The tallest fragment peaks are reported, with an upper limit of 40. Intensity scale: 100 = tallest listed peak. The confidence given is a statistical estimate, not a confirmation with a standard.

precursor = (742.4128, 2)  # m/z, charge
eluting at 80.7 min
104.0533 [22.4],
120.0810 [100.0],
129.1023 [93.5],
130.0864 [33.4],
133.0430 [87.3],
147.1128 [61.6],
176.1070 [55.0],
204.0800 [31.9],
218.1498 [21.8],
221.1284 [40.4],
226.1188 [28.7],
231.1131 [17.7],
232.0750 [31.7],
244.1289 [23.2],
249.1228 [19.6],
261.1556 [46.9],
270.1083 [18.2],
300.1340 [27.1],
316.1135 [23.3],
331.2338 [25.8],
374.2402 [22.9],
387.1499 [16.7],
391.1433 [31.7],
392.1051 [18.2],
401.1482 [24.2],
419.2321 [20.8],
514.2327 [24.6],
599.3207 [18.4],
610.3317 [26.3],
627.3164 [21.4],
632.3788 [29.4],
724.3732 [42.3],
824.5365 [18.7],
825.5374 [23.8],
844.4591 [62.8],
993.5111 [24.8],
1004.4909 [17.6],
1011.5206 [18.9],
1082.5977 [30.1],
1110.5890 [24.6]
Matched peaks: 129.1023 (y1-H2O); 147.1128 (y1); 261.1556 (y2); 724.3732 (b7); 130.0864 (y1-NH3); 1082.5977 (a11); 610.3317 (b6); 993.5111 (b10-H2O); 1110.5890 (b11); 244.1289 (y2-NH3); 374.2402 (y3); 419.2321 (b8^2); 1011.5206 (b10)
Peptide matches:
1) ARGLPDNISSVLNK (firm, 98%)
Formula: C63H110N20O21
Matched intensity: 35%
Bond coverage: 7 of 13
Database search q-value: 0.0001
Protein match: UTP--glucose-1-phosphate uridylyltransferase (Ugp2, Q91ZJ5)
Location: 94-107
Likely also present: FTC(+57.02)AC(+57.02)PDGMLLAK (2+, m/z 742.34): 218.1498 (y2); 249.1228 (b2); 331.2338 (y3); 632.3788 (y6); 844.4591 (y8); 1004.4909 (y9)

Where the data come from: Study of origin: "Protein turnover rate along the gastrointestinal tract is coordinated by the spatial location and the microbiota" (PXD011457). The sample material stems from Mus musculus. Sample conditions: fraction: SAX fraction pH 11. Digestion protease: trypsin. Fragmented by HCD.